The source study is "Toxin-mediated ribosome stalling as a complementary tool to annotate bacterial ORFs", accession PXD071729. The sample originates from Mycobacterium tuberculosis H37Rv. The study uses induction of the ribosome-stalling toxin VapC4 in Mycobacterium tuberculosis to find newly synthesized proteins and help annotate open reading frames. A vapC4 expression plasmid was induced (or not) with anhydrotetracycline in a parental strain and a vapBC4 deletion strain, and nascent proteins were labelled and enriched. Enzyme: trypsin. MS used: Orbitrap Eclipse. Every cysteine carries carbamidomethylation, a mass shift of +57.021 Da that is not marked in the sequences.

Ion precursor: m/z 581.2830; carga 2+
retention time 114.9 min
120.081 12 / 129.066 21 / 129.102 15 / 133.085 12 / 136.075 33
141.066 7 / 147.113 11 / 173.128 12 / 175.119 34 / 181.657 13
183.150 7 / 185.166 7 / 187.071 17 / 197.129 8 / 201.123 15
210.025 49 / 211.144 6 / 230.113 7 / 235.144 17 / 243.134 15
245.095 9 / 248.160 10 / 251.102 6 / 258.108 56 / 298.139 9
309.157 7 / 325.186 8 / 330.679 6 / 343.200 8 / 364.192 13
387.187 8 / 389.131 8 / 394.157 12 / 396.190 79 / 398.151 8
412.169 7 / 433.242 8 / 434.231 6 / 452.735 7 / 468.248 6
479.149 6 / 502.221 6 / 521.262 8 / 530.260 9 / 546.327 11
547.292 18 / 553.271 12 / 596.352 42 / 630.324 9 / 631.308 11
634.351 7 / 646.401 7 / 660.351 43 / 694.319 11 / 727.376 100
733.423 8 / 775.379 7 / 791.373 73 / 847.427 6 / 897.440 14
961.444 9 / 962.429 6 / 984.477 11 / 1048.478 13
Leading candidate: ISDADPQM[Oxidation]LR, moderate, 80%
Observed mass: 1160.551 Da
Annotation: 175.119 -> y1; 660.351 -> y5; 330.679 -> y5 2+; 775.379 -> y6; 961.444 -> y8; 1048.478 -> y9; 201.123 -> b2; 387.187 -> b4; 502.221 -> b5; 596.352 -> y5-CH4SO; 897.440 -> y8-CH4SO; 984.477 -> y9-CH4SO; 298.139 -> b3-H2O; 173.128 -> a2